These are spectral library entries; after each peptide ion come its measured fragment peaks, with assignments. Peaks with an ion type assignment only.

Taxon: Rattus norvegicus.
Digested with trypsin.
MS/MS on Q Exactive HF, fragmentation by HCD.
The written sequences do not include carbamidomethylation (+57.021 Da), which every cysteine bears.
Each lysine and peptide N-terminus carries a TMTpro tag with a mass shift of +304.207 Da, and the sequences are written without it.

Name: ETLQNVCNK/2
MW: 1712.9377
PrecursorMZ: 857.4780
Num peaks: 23
305.21 761 whole tag
406.26 264 a1+
434.26 999 b1+
451.32 493 y1+
507.31 147 a2+
517.30 144 b2-H2O+
535.31 748 b2+
565.36 396 y2+
620.39 214 a3+
630.38 116 b3-H2O+
648.39 421 b3+
725.39 587 y3+
748.45 130 a4+
776.45 550 b4+
824.46 195 y4+
862.50 110 a5+
890.49 691 b5+
938.51 226 y5+
961.56 128 a6+
989.56 248 b6+
1049.54 98 y6-NH3+
1066.56 84 y6+
1149.59 70 b7+
Probability correct: 99%

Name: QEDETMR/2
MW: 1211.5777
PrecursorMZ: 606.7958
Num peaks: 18
158.09 283 y1-NH3+
175.12 999 y1+
245.08 118 int(ED)
289.13 226 y2-NH3+
305.21 79 whole tag
306.16 175 y2+
405.28 71 a1+
407.21 456 y3+
433.27 166 b1+
518.24 133 y4-H2O+
536.25 912 y4+
562.32 141 b2+
634.25 63 y5-NH3+
651.28 215 y5+
677.34 362 b3+
778.39 74 a4+
806.38 200 b4+
907.43 77 b5+
Probability correct: 99%

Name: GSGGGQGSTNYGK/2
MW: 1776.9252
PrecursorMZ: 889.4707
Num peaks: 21
305.21 615 whole tag
362.24 451 b1+
421.27 118 a2+
449.27 224 b2+
451.32 602 y1+
506.29 243 b3+
508.34 999 y2+
563.31 340 b4+
620.33 276 b5+
671.40 459 y3+
720.40 233 a6+
748.39 508 b6+
785.45 248 y4+
805.41 256 b7+
864.45 147 a8+
886.49 169 y5+
892.44 193 b8+
975.48 101 b9-H2O+
1030.55 250 y7+
1107.53 415 b10+
1270.60 222 b11+
Probability correct: 99%

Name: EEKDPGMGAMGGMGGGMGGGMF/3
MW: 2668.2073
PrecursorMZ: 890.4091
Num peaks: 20
120.08 411 imm F
161.07 133 int(GM-CO)
166.09 197 y1+
172.07 209 int(GGG)
189.07 186 int(GM)
246.09 130 int(GMG)
297.13 124 y2+
303.11 203 int(GGMG)
305.21 525 whole tag
434.26 169 b1+
555.82 999 b4++
632.86 194 b6++
698.37 230 b7++
726.89 382 b8++
762.40 737 b9++
827.93 256 b10++
856.43 207 b11++
884.95 612 b12++
1036.00 164 b16++
1110.63 247 b4+
Probability correct: 99%